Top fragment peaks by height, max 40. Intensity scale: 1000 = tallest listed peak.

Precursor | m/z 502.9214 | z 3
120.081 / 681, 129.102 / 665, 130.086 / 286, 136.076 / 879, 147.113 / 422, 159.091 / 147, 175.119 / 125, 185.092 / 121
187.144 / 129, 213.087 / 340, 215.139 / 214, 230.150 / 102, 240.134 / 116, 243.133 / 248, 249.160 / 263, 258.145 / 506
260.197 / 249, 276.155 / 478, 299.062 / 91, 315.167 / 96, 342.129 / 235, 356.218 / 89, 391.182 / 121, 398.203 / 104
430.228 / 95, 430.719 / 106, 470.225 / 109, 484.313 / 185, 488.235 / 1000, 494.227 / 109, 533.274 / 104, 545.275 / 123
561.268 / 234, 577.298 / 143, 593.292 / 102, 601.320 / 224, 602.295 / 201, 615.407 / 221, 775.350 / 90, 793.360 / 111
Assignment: KADMVM(ox)TLIPDEK, 55% / KADM(ox)VMTLIPDEK, 45%
The doubt is over which residue is modified.
Precursor neutral mass: 1505.742 Da
Fragment ions under the best match:
120.081 / 681 unassigned, 129.102 / 665 y1-H2O, 130.086 / 286 y1-NH3, 136.076 / 879 unassigned, 147.113 / 422 y1, 159.091 / 147 unassigned, 175.119 / 125 unassigned, 185.092 / 121 unassigned
187.144 / 129 unassigned, 213.087 / 340 unassigned, 215.139 / 214 unassigned, 230.150 / 102 unassigned, 240.134 / 116 unassigned, 243.133 / 248 unassigned, 249.160 / 263 unassigned, 258.145 / 506 y2-H2O
260.197 / 249 unassigned, 276.155 / 478 y2, 299.062 / 91 unassigned, 315.167 / 96 b3, 342.129 / 235 internal-PDE, 356.218 / 89 unassigned, 391.182 / 121 y3, 398.203 / 104 y10³⁺
430.228 / 95 unassigned, 430.719 / 106 unassigned, 470.225 / 109 y4-H2O, 484.313 / 185 unassigned, 488.235 / 1000 y4, 494.227 / 109 unassigned, 533.274 / 104 unassigned, 545.275 / 123 b5
561.268 / 234 unassigned, 577.298 / 143 unassigned, 593.292 / 102 unassigned, 601.320 / 224 y5, 602.295 / 201 unassigned, 615.407 / 221 unassigned, 775.350 / 90 b7-H2O, 793.360 / 111 b7

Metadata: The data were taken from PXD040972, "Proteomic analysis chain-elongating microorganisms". The digesting enzyme was trypsin. Spectra were acquired by HCD fragmentation; the instrument was Q Exactive.